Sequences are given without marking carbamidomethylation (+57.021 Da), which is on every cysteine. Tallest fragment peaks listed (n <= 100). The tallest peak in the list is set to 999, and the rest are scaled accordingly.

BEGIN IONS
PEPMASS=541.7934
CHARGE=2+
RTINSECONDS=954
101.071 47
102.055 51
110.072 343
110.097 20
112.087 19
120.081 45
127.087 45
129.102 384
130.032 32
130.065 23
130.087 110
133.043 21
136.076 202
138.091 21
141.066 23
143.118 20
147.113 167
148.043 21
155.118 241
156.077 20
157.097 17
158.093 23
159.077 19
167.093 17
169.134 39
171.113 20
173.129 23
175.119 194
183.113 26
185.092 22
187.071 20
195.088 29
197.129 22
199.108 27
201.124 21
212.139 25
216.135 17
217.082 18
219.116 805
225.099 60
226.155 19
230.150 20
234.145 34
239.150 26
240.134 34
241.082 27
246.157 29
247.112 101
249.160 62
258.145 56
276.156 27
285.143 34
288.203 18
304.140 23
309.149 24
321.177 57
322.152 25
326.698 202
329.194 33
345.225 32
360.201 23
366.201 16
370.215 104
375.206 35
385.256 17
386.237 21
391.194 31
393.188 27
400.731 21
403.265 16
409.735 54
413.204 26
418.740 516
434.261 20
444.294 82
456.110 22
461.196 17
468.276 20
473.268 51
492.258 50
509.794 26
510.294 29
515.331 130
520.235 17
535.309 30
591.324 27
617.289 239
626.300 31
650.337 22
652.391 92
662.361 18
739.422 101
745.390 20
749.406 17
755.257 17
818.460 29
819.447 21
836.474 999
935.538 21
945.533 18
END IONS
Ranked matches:
* M[Oxidation]VPSHAVVAR (prob. 0.99)
Monoisotopic mass: 1081.5702 Da
Mass error: +1.8 ppm
Bonds covered: 9 of 9
Source protein: Serotransferrin (TF, Q29443)
Cleavage: one end was not made by the enzyme
Residues whose order the peaks leave open: none
Peak identities: 175.119 = y(1), 246.157 = y(2), 345.225 = y(3), 444.294 = y(4), 515.331 = y(5), 652.391 = y(6), 326.698 = y(6)²⁺, 739.422 = y(7), 370.215 = y(7)²⁺, 836.474 = y(8), 418.740 = y(8)²⁺, 935.538 = y(9), 468.276 = y(9)²⁺, 247.112 = b(2), 158.093 = y(1)-NH3, 818.460 = y(8)-H2O, 819.447 = y(8)-NH3, 409.735 = y(8)-H2O²⁺, 183.113 = b(2)-CH4SO, 219.116 = a(2), 509.794 = parent-CH4SO²⁺, 143.118 = int AV-CO, 157.097 = int PS-CO, 169.134 = int VP-CO, 171.113 = int AV, 185.092 = int PS, 197.129 = int VP, 225.099 = int SH, 304.140 = int PSH-H2O, 322.152 = int PSH, 393.188 = int PSHA, 492.258 = int PSHAV, 591.324 = int PSHAVV, 110.072 = Imm-H, 112.087 = Imm-R-NH3, 510.294 = parent-CH4SO²⁺+i

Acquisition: For digestion, trypsin was used. Spectra from Q Exactive HF-X.